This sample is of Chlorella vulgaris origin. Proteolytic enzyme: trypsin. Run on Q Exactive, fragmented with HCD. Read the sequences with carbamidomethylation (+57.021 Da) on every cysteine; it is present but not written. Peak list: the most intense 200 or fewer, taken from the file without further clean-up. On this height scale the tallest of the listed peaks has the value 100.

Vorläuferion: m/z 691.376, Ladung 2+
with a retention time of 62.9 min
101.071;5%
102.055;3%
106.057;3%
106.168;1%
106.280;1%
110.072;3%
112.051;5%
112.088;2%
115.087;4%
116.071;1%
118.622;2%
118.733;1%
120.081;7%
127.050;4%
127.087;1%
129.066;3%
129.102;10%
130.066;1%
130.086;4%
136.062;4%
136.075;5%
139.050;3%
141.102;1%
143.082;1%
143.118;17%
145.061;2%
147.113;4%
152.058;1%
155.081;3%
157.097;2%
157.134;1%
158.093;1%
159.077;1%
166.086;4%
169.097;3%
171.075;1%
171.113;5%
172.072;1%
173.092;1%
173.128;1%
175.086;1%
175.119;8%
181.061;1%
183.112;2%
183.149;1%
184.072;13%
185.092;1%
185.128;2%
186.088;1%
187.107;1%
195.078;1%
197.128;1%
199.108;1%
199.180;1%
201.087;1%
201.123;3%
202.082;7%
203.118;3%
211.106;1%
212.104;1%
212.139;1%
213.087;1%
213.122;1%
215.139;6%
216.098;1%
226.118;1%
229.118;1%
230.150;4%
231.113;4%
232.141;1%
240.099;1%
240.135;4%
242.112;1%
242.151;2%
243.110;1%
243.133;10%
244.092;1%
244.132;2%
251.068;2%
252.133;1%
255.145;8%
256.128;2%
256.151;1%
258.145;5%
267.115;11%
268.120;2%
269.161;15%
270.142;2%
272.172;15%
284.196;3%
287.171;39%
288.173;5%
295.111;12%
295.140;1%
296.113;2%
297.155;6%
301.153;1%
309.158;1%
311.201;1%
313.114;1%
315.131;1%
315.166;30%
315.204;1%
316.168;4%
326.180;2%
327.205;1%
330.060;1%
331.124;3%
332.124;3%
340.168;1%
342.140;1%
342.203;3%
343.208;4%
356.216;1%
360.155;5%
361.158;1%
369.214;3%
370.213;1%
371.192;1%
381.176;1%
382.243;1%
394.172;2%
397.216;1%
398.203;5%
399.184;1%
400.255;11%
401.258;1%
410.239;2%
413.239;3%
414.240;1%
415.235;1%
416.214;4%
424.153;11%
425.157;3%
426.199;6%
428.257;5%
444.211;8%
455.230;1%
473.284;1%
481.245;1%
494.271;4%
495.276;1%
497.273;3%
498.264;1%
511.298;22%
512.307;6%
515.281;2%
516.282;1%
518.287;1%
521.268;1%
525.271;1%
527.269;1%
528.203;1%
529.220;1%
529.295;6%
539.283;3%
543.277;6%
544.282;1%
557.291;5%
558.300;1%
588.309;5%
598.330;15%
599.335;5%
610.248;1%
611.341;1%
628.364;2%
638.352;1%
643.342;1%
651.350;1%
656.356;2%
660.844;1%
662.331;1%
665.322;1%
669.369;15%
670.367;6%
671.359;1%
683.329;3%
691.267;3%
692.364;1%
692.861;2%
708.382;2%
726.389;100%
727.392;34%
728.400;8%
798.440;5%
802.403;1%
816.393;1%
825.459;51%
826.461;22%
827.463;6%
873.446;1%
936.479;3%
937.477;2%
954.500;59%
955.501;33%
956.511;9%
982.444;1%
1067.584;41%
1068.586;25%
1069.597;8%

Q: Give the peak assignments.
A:
175.119,y1
272.172,y2
343.208,y3
511.298,y5
598.330,y6
669.369,y7
726.389,y8
825.459,y9
954.500,y10
1067.584,y11
145.061,b2
202.082,b3
315.166,b4
557.291,b6
656.356,b7
158.093,y1-NH3
255.145,y2-NH3
326.180,y3-NH3
397.216,y4-NH3
494.271,y5-NH3
708.382,y8-H2O
127.050,b2-H2O
184.072,b3-H2O
297.155,b4-H2O
410.239,b5-H2O
539.283,b6-H2O
638.352,b7-H2O
287.171,a4
529.295,a6
628.364,a7
101.071,int. GA-CO
115.087,int. AA-CO
129.066,int. GA
129.102,int. VG-CO
141.102,int. PA-CO
143.082,int. AA
143.118,int. GI-CO
157.097,int. VG
159.077,int. AS
169.097,int. PA
171.113,int. GI
185.092,int. SP
201.123,int. EV-CO
211.106,int. EV-H2O
215.139,int. IE-CO
216.098,int. GAS
229.118,int. EV
240.135,int. PAA
243.133,int. IE
256.128,int. ASP
258.145,int. SGI
284.196,int. GII
342.203,int. IEV
356.216,int. IIE
413.239,int. GIIE
102.055,immonium E
112.088,immonium R-NH3
256.151,y2-NH3 M+1
288.173,a4 M+1
316.168,b4 M+1
414.240,int. GIIE M+1
495.276,y5-NH3 M+1
599.335,y6 M+1
670.367,y7 M+1
727.392,y8 M+1
728.400,y8 M+2
826.461,y9 M+1
827.463,y9 M+2
955.501,y10 M+1
956.511,y10 M+2
1068.586,y11 M+1
1069.597,y11 M+2

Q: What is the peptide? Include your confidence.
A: GSGIIEVGASPAAPR
Confidence in the match: confident

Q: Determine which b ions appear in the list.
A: b2, b3, b4, b6 and b7.